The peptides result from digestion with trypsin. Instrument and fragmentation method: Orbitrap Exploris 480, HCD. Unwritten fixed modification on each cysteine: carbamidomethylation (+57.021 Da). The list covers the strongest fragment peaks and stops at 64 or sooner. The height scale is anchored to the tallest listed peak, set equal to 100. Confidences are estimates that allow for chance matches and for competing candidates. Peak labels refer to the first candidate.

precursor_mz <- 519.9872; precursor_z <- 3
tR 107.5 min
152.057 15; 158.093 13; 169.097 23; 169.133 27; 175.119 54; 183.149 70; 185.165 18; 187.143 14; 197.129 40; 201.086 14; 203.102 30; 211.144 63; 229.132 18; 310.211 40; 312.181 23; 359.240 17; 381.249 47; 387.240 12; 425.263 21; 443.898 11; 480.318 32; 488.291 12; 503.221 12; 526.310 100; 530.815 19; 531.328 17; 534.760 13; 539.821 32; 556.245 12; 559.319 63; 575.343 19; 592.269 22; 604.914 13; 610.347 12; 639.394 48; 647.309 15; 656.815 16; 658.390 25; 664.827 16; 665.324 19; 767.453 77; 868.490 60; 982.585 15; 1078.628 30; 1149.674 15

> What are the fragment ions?
175.12 y1
312.18 y2
425.26 y3
526.31 y4
639.39 y5
767.45 y7
1078.63 y10
539.82 y10^2
1149.67 y11
575.34 y11^2
197.13 b2
310.21 b3
480.32 b5
158.09 y1-NH3
530.82 y10-H2O^2
169.13 a2
169.10 AP internal
183.15 PL-CO internal
211.14 PL internal
381.25 PLVA internal

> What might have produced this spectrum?
VPLVAPLTGAITLHR
Probability: 99%

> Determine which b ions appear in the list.
b2, b3 and b5.